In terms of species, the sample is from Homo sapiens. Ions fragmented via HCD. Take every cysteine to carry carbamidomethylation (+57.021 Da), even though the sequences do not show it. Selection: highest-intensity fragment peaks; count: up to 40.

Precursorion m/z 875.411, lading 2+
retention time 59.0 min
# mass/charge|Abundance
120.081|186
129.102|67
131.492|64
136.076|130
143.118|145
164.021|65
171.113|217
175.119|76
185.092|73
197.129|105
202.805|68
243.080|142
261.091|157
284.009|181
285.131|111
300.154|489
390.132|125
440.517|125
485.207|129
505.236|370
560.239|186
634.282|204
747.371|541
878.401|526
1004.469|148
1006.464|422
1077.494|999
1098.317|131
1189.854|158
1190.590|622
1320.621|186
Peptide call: AVEMEIAQMLEENSR
Assignment confidence: 99%
Close rivals: -
PTMs: none | Share of listed intensity explained: 73% | Bond coverage: 10 of 14 | Protein match: Tropomodulin-2 (TMOD2, Q9NZR1) | Protein positions: 299-313 | Measured neutral mass: 1748.807 Da
What each peak is:
m/z 143.12: a2
m/z 171.11: b2
m/z 175.12: y1
m/z 243.08: internal EM-H2O
m/z 261.09: internal EM
m/z 300.15: b3
m/z 390.13: internal EME
m/z 505.24: y4
m/z 560.24: b5
m/z 634.28: y5
m/z 747.37: y6
m/z 878.40: y7
m/z 1006.46: y8
m/z 1077.49: y9
m/z 1190.59: y10